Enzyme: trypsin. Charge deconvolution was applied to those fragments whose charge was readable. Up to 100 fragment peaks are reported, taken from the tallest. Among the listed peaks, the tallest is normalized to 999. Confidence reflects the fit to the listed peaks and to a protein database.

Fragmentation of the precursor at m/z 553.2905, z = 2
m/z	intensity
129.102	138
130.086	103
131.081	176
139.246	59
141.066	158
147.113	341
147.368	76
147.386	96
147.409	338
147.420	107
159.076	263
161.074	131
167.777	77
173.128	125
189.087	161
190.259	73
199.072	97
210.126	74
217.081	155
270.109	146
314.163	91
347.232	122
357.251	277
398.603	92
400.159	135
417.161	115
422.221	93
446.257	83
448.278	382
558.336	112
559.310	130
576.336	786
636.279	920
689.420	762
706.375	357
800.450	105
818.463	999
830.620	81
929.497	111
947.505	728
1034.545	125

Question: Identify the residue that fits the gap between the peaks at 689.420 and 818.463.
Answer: The spacing of 129.043 matches glutamate (E), whose residue mass is 129.043.

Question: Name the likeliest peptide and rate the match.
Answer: ASEEIQTSIK (0.99)

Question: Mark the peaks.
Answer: 147.113 = y1, 347.232 = y3, 448.278 = y4, 576.336 = y5, 689.420 = y6, 818.463 = y7, 947.505 = y8, 1034.545 = y9, 159.076 = b2, 417.161 = b4, 129.102 = y1-H2O, 130.086 = y1-NH3, 559.310 = y5-NH3, 800.450 = y7-H2O, 929.497 = y8-H2O, 141.066 = b2-H2O, 270.109 = b3-H2O, 131.081 = a2, 189.087 = internal-TS, 199.072 = internal-SE-H2O, 217.081 = internal-SE